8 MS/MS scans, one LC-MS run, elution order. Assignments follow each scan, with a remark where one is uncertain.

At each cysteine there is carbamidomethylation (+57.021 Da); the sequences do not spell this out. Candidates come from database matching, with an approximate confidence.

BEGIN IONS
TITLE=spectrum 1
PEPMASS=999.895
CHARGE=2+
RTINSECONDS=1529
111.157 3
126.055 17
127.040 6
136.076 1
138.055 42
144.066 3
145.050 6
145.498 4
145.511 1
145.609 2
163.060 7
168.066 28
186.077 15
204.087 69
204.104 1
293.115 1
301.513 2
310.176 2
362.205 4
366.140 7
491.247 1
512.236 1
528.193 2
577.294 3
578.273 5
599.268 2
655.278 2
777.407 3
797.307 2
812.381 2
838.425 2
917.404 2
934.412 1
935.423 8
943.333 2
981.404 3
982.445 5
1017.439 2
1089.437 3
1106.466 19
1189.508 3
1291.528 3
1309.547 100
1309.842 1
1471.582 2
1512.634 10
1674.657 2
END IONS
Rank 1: YETN[+892.3172]SSDYK, 0.90
Modified residues: an N-glycan of composition HexNAc2Hex3 on N4; Matched intensity: 74%; Protein: Lysosome-associated membrane glycoprotein 2 (LAMP2, Q90617); Protein positions: 53-61; Protein's organism: Gallus gallus
Interpreted peaks:
mz,ion
136.08,immonium Y
138.06,ox HexNAc fragment
144.07,ox HexNAc fragment
168.07,ox HexNAc-2H2O
186.08,ox HexNAc-H2O
204.09,ox HexNAc
293.12,b2
310.18,y2
366.14,ox HexHexNAc
512.24,y4
528.19,ox Hex2HexNAc
599.27,y5
655.28,Y1 2+
943.33,b8-NH3
1106.47,Y0
1309.55,Y1
1512.63,Y2

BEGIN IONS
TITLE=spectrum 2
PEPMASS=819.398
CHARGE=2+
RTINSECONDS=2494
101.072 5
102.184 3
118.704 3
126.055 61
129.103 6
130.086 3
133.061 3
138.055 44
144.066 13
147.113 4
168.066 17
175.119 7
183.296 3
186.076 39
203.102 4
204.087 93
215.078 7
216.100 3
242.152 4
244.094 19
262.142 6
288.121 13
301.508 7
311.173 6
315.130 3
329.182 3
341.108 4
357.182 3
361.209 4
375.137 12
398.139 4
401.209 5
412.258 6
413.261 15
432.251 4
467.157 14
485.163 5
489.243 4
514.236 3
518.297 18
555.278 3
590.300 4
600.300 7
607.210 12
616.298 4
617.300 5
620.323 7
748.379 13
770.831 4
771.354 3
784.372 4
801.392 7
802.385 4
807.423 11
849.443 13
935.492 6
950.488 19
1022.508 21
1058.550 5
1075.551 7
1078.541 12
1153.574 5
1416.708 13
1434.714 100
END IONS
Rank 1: ENIQTTQSTAVDK + O-linked sugar of composition HexNAc1 (+203.079 Da) (site open), 0.90
Interpreted peaks:
mz,ion
101.07,immonium Q
129.10,y1-H2O
130.09,y1-NH3
138.06,ox HexNAc fragment
144.07,ox HexNAc fragment
147.11,y1
168.07,ox HexNAc-2H2O
186.08,ox HexNAc-H2O
203.10,internal TT
204.09,ox HexNAc
216.10,a2
242.15,internal IQ
244.09,b2
262.14,y2
329.18,a3
357.18,b3
361.21,y3
432.25,y4
620.32,y6
748.38,y7
849.44,y8
950.49,y9
1078.54,y10
1434.71,Y0

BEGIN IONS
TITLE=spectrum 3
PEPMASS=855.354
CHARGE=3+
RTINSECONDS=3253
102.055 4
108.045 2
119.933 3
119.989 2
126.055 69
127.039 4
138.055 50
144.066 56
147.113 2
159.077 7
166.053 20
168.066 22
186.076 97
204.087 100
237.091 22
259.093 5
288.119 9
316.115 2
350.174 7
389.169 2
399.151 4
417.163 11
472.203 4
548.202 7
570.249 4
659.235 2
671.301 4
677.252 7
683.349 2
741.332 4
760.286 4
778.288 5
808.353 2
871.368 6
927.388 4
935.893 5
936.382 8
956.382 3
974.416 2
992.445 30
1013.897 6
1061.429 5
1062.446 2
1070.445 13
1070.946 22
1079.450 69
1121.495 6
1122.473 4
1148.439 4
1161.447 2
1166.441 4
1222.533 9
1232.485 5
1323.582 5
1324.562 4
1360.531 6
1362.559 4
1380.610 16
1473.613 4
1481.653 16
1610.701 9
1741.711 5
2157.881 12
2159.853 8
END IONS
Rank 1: TGEEMETGTTEPSHTGHEDL and O-linked sugar of composition HexNAc2 (+406.159 Da), position not fixed by the fragments, 0.90
Interpreted peaks:
mz,ion
102.06,immonium E
138.06,ox HexNAc fragment
144.07,ox HexNAc fragment
159.08,b2
168.07,ox HexNAc-2H2O
186.08,ox HexNAc-H2O
204.09,ox HexNAc
259.09,internal EE
288.12,b3
316.12,internal GEE
389.17,a4
399.15,b4-H2O
417.16,b4
548.20,b5
570.25,y5
659.24,b6-H2O
671.30,y6
677.25,b6
741.33,y14 2+
760.29,b7-H2O
778.29,b7
808.35,y7
871.37,y16 2+
935.89,y17 2+
956.38,b18 2+
974.42,y9-H2O
992.45,y9
1013.90,b19 2+
1079.45,Y0 2+
1121.50,y10
1148.44,b11-H2O
1166.44,b11
1222.53,y11
1323.58,y12
1380.61,y13
1481.65,y14
1610.70,y15
1741.71,y16
2157.88,Y0

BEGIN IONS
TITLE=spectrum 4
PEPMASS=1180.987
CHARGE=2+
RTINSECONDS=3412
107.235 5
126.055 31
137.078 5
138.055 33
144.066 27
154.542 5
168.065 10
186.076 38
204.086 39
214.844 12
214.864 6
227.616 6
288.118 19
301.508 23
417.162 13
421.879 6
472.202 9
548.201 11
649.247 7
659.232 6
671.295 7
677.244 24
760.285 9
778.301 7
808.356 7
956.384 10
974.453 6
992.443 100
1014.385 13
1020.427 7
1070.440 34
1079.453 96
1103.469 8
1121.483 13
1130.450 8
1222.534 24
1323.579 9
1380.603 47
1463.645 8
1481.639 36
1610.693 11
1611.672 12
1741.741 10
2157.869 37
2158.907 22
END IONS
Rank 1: TGEEMETGTTEPSHTGHEDL with O-linked sugar of composition HexNAc1 (+203.079 Da); the site is not settled, 0.90
Interpreted peaks:
mz,ion
138.06,ox HexNAc fragment
144.07,ox HexNAc fragment
168.07,ox HexNAc-2H2O
186.08,ox HexNAc-H2O
204.09,ox HexNAc
288.12,b3
417.16,b4
548.20,b5
649.25,a6
659.23,b6-H2O
671.30,y6
677.24,b6
760.29,b7-H2O
808.36,y7
956.38,b18 2+
992.44,y9
1079.45,Y0 2+
1103.47,y10-H2O
1121.48,y10
1222.53,y11
1323.58,y12
1380.60,y13
1463.65,y14-H2O
1481.64,y14
1610.69,y15
1741.74,y16
2157.87,Y0

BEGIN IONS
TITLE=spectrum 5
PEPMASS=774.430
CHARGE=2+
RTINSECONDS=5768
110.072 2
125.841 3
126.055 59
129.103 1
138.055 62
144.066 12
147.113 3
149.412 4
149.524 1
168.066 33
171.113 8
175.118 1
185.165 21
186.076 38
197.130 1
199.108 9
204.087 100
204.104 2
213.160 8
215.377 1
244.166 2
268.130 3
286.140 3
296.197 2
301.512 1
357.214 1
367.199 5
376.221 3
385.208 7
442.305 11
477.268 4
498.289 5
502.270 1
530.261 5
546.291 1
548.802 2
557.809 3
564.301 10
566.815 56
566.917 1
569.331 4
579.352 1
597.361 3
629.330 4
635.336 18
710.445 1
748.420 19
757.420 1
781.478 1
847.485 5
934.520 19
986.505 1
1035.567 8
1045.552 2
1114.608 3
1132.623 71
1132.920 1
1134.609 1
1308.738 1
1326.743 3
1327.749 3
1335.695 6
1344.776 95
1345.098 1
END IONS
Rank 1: LVPTSVIASTTQK with O-linked sugar of composition HexNAc1 (+203.079 Da); the site is not settled, 0.90
Interpreted peaks:
mz,ion
129.10,y1-H2O
138.06,ox HexNAc fragment
144.07,ox HexNAc fragment
147.11,y1
168.07,ox HexNAc-2H2O
171.11,internal PT-CO
185.17,a2
186.08,ox HexNAc-H2O
197.13,internal VP
199.11,internal PT
204.09,ox HexNAc
213.16,b2
268.13,internal PTS-H2O
286.14,internal PTS
376.22,y3
385.21,internal VPTS
477.27,y4
498.29,b5
546.29,y5-H2O
557.81,y11-H2O 2+
564.30,y5
566.82,y11 2+
569.33,internal PTSVIA
579.35,b6-H2O
597.36,b6
635.34,y6
710.45,b7
748.42,y7
781.48,b8
847.49,y8
934.52,y9
1035.57,y10
1114.61,y11-H2O
1132.62,y11
1344.78,Y0

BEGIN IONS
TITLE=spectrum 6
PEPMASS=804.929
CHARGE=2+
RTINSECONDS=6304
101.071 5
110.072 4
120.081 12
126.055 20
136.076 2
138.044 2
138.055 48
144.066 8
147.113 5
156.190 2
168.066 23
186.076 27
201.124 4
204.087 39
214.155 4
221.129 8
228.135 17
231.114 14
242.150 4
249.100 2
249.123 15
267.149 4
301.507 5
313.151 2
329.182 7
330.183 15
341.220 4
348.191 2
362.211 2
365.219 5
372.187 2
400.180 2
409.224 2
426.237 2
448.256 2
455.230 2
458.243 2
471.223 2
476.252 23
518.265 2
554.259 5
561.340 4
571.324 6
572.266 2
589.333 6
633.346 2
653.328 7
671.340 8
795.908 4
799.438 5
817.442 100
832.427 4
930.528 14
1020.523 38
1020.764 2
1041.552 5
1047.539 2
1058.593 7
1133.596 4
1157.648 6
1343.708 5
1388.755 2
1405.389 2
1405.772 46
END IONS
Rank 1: FTVQIPSSQATVK + O-linked sugar of composition HexNAc1 (+203.079 Da) (site open), 0.90
Interpreted peaks:
mz,ion
101.07,immonium Q
120.08,immonium F
138.06,ox HexNAc fragment
144.07,ox HexNAc fragment
147.11,y1
168.07,ox HexNAc-2H2O
186.08,ox HexNAc-H2O
201.12,internal TV
204.09,ox HexNAc
214.16,internal QI-CO
221.13,a2
228.14,internal VQ
231.11,b2-H2O
242.15,internal QI
249.12,b2
329.18,internal TVQ
330.18,b3-H2O
341.22,internal VQI
348.19,b3
400.18,internal PSSQ
409.22,y8 2+
426.24,internal QIPS
448.26,a4
458.24,b4-H2O
471.22,internal PSSQA
476.25,b4
561.34,a5
571.32,b5-H2O
572.27,internal PSSQAT
589.33,b5
633.35,y6
799.44,y8-H2O
817.44,y8
930.53,y9
1041.55,b10-H2O
1058.59,y10
1157.65,y11
1405.77,Y0

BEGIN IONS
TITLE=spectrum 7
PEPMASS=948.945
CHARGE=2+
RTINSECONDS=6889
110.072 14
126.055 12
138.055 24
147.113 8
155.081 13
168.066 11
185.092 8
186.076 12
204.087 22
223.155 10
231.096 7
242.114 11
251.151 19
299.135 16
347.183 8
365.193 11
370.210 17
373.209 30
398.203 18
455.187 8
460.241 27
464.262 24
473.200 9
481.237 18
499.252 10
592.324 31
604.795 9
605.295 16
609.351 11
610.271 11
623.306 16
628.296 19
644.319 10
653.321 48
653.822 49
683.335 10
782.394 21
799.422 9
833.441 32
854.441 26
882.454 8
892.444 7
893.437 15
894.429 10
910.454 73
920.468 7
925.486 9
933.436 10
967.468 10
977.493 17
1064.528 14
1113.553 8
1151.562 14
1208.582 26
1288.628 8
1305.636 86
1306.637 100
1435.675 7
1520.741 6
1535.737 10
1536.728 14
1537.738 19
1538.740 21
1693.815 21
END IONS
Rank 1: unknown

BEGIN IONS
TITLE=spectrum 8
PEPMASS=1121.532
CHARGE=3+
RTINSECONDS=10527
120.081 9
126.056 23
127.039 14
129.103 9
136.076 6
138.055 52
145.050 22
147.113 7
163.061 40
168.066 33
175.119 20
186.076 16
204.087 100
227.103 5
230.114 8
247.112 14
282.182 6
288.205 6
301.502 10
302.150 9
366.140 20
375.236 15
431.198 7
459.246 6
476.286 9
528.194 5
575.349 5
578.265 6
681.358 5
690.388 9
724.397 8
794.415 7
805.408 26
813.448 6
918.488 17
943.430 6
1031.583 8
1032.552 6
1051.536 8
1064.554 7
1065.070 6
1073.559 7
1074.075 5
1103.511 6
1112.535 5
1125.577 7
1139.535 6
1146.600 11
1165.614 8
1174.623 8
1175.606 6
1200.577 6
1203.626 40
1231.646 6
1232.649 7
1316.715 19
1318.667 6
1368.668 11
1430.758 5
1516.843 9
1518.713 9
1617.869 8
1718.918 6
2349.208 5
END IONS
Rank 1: no peptide assigned

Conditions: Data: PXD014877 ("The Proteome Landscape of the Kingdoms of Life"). Sample details: organism: Gallus gallus; fraction: high-pH fraction 7. The protein sample was treated with trypsin for digestion. Acquisition: HCD on Q Exactive.